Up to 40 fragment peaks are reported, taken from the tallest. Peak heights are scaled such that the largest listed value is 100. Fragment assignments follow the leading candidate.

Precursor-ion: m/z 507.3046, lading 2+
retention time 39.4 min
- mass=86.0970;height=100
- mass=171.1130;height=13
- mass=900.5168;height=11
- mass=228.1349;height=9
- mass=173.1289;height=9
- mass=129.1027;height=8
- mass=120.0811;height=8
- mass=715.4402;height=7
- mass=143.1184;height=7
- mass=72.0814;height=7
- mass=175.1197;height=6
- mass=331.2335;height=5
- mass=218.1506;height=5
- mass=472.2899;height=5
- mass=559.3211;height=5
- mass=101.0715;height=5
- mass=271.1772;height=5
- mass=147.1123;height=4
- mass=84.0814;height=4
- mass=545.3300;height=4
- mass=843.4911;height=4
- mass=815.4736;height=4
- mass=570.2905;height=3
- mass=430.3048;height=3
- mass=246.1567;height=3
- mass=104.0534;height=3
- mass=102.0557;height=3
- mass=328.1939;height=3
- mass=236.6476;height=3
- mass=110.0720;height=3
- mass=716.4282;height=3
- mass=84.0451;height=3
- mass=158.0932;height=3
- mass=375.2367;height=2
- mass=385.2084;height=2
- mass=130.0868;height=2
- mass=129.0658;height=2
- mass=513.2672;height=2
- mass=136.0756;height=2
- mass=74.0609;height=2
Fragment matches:
147.1123	y1 +K
218.1506	y2 +A
331.2335	y3 +I
430.3048	y4 +V
545.3300	y5 +D
715.4402	y7 +GL
843.4911	y9 +GA
900.5168	y10 +G
171.1130	b2 +IG
228.1349	b3 +G
129.1027	y1-H2O
130.0868	y1-NH3
143.1184	a2
101.0715	internal GA-CO
129.0658	internal GA
385.2084	internal GLDV
72.0814	imm(V)
84.0814	imm(K-NH3)
86.0970	imm(L/I)
Possible identities:
  IGGAGLDVIAK - 99%
Modifications: none | Matched intensity: 72% | Bond coverage: 9 of 10 | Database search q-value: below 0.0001 | Order taken from the database: G5-L6

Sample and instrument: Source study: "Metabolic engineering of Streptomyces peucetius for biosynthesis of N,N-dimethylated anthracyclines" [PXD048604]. The sample analysed here came from Streptomyces peucetius subsp. caesius. The protein sample was treated with trypsin for digestion. Acquired on Q Exactive HF with HCD.